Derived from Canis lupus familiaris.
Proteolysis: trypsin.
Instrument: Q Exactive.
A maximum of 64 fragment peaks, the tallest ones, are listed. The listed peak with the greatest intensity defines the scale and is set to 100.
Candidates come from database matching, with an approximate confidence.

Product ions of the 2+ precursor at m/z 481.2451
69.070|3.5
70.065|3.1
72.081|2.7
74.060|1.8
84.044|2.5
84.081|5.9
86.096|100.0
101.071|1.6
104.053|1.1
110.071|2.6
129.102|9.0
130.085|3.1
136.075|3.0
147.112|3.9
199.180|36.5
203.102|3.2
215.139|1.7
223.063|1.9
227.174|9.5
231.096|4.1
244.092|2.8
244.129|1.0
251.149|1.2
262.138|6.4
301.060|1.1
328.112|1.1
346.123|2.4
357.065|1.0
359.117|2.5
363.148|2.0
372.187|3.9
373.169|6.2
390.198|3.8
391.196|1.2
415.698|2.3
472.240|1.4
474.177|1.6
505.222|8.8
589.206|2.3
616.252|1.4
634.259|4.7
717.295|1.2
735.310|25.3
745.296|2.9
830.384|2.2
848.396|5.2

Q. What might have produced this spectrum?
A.
* ILTEDQDK, 99%

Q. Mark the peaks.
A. immonium T (74.06), immonium E-H2O (84.04), immonium K-NH3 (84.08), immonium L/I (86.10), immonium Q (101.07), y1-H2O (129.10), y1-NH3 (130.09), y1 (147.11), a2 (199.18), TE-CO internal (203.10), LT internal (215.14), b2 (227.17), TE internal (231.10), DQ internal (244.09), y2-H2O (244.13), y2 (262.14), TED-H2O internal (328.11), TED internal (346.12), DQD internal (359.12), y3-H2O (372.19), y3-NH3 (373.17), y3 (390.20), y7-H2O++ (415.70), parent-H2O++ (472.24), TEDQ internal (474.18), y4 (505.22), y5-H2O (616.25), y5 (634.26), y6-H2O (717.30), y6 (735.31), y7-H2O (830.38), y7 (848.40)